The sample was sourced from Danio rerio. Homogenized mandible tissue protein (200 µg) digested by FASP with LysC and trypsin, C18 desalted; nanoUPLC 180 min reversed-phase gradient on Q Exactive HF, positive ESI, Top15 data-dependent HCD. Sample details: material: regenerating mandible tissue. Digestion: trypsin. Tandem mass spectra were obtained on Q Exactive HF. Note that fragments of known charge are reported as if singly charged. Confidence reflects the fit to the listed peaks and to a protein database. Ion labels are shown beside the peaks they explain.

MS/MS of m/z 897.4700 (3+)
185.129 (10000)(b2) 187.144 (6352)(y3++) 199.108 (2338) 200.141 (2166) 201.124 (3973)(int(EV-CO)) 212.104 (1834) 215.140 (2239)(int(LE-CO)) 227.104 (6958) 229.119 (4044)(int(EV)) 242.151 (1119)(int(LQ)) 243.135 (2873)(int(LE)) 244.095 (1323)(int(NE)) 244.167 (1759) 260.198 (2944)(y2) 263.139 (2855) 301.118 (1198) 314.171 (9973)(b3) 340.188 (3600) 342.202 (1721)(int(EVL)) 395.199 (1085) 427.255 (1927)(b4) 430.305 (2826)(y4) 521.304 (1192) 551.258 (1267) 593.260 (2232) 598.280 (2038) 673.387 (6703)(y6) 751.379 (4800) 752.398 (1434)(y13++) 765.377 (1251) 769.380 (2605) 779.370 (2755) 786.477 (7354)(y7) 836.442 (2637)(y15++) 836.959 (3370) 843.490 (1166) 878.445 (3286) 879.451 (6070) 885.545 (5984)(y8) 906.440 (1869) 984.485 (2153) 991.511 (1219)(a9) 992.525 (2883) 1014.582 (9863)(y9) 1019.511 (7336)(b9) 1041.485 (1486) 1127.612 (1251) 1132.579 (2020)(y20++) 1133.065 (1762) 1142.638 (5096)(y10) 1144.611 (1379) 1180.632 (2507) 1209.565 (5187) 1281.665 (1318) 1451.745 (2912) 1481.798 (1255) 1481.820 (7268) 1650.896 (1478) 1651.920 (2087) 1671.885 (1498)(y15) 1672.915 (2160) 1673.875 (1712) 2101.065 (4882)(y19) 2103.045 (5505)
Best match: ALELYSDNIPAPELQEVLNEGILK, carrying a sodium ion in place of a proton (+21.982 Da) at an undetermined site
Confidence: 0.90
Species: Danio rerio
Neutral mass: 2689.388 Da